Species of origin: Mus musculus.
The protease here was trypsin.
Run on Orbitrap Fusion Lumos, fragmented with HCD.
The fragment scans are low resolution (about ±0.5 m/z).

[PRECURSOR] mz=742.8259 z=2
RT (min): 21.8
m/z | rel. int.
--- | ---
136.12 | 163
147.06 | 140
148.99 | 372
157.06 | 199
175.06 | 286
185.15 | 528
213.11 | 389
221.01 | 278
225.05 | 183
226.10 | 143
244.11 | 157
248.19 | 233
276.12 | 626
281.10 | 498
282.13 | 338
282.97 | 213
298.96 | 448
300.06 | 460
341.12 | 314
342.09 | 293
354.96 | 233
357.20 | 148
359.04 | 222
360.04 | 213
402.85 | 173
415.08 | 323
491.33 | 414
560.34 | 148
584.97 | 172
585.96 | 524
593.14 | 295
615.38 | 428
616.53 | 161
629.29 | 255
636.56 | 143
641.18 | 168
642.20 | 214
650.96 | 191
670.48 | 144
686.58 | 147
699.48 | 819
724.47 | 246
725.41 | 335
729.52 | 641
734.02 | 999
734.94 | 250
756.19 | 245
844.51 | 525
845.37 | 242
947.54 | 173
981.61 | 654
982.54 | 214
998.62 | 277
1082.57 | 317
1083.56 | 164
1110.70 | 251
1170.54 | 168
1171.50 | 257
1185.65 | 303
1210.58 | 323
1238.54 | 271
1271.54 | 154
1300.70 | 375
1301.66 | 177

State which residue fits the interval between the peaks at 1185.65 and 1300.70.
Gap 115.05: aspartate (D), residue mass 115.03.

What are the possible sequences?
SPDCTHDNPLETR (99%)

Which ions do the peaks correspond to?
mz,ion
734.02,prec-H2O 2+
699.48,y12 2+
981.61,y8
729.52,y6
276.12,y2
185.15,b2
844.51,y7
300.06,b3
615.38,y5
491.33,y8 2+
1300.70,y11
1082.57,y9
1185.65,y10
175.06,y1
756.19,b7
845.37,y7 13C
982.54,y8 13C
157.06,a2 or y1-H2O
650.96,y11 2+
1301.66,y11 13C
641.18,b6
1083.56,y9 13C
616.53,y5 13C

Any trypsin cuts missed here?
No, none.